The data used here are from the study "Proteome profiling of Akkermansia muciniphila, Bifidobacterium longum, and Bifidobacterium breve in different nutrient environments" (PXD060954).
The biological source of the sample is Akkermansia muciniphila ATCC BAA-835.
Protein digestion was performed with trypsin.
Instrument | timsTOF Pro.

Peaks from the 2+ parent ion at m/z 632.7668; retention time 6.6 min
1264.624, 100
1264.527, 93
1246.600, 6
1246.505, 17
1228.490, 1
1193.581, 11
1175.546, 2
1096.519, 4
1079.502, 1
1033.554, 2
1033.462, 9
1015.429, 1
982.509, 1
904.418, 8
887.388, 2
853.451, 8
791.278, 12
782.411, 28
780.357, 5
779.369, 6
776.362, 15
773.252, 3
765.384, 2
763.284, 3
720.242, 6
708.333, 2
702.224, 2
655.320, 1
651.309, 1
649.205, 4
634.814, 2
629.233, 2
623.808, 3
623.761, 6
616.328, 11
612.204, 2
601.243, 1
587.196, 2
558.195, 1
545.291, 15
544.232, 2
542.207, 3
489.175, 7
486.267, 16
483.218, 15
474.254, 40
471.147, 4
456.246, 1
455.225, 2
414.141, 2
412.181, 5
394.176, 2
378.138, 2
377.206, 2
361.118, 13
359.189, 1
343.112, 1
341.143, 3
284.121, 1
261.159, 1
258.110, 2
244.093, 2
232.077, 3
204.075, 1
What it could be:
  C[Carbamidomethyl]AEQC[Carbamidomethyl]AAPETK (0.99)
PTMs: carbamidomethylation on C1 and carbamidomethylation on C5
Formula: C49H81N15O20S2
Theoretical neutral mass: 1263.5224 Da
Precursor mass error: -2.6 ppm
Matched intensity: 48%
Cleavages seen: 7 of 10
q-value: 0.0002
Source protein: Thiol:disulfide interchange protein-like protein (Amuc_0343, B2UMX6)
Location: 154-164
Measured neutral mass: 1263.519 Da
Residues the ladder does not order: C1-A2, E9-K11
Identified fragments: y3 377.206, y4 474.254, y5 545.291, y6 616.328, y7 776.362, y8 904.418, y9 1033.462, b2 232.077, b3 361.118, b4 489.175, b5 649.205, b6 720.242, b7 791.278, y3-H2O 359.189, y4-H2O 456.246, y8-NH3 887.388, y10-NH3²⁺ 544.232, b6-H2O 702.224, a7 763.284, precursor-H2O²⁺ 623.761, precursor 1264.527